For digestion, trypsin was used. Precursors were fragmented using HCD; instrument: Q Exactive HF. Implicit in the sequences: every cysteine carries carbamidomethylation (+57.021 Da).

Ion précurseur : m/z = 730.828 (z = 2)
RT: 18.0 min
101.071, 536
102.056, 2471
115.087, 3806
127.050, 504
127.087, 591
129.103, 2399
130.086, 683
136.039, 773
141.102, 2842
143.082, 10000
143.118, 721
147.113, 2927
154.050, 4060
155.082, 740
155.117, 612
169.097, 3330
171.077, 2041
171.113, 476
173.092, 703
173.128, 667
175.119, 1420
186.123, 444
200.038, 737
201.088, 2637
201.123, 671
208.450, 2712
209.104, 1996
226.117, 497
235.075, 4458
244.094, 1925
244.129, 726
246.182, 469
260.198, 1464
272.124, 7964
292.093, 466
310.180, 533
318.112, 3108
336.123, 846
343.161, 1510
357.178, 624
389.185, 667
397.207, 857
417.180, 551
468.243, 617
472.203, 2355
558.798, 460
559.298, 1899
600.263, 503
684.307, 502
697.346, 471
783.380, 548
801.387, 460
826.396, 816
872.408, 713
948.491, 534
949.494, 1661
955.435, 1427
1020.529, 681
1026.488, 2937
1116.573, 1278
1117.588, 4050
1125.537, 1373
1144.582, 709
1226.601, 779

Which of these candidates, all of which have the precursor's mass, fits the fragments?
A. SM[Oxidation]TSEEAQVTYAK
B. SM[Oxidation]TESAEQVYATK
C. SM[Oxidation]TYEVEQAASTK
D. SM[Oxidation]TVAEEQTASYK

Which one? D, SM[Oxidation]TVAEEQTASYK. The b and y ion matches total 5 for A, 5 for B, 5 for C and 12 for D.

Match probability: 99%
Peak assignments:
272.124 → b3-CH4SO
235.075 → b2
318.112 → b3-H2O
1026.488 → y9
147.113 → y1
102.056 → E immonium
129.103 → y1-H2O
171.077 → b2-CH4SO
955.435 → y8
1125.537 → y10
397.207 → y3
336.123 → b3
826.396 → y7
1226.601 → y11
130.086 → y1-NH3
468.243 → y4
417.180 → b4-H2O
101.071 → Q immonium
310.180 → y2
697.346 → y6